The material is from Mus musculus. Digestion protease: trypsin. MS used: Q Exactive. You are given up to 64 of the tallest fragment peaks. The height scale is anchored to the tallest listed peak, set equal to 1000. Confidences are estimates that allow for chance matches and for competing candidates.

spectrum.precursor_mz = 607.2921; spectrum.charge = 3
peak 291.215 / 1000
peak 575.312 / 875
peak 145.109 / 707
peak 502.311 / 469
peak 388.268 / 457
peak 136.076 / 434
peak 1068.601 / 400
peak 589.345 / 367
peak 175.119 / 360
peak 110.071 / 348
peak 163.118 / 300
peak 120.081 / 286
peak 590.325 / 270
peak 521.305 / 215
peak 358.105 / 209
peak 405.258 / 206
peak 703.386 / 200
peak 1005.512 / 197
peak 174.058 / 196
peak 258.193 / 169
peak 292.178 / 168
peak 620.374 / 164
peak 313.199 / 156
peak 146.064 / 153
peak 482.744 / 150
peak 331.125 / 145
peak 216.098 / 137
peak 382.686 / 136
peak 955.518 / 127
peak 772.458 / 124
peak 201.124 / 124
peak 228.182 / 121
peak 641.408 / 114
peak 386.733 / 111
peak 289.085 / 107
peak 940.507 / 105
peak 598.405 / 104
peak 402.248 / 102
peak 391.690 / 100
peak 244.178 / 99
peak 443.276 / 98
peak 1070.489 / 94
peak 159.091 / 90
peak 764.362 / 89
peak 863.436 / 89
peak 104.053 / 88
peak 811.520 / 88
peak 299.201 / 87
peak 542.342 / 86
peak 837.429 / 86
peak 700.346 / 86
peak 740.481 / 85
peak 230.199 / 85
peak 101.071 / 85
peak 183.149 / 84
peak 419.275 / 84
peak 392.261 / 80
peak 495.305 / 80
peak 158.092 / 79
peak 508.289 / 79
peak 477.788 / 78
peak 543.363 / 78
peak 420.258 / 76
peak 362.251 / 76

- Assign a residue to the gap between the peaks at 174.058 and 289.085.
  The step is 115.027; aspartate (D) has residue mass 115.027 and matches it.

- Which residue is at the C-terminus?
  The residue is lysine (K).

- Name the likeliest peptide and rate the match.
  (ac)-MDSASQDINLNSPNK(itraq4)
ID confidence: 99%

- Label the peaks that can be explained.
  291.215 is y1, 145.109 is whole tag, 502.311 is y3, 589.345 is y4, 358.105 is b3-H2O, 405.258 is y2, 703.386 is y5, 174.058 is b1, 146.064 is a1, 331.125 is int. SQD, 289.085 is b2, 104.053 is immonium M, 101.071 is immonium Q

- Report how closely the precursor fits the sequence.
  m/z calculated: 607.2919. Resulting error: +0.3 ppm.

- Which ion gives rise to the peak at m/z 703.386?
  Identity of m/z 703.386: y5 - the last 5 residues (NSPNK), charge 1+.

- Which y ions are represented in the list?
  y1, y2, y3, y4 and y5.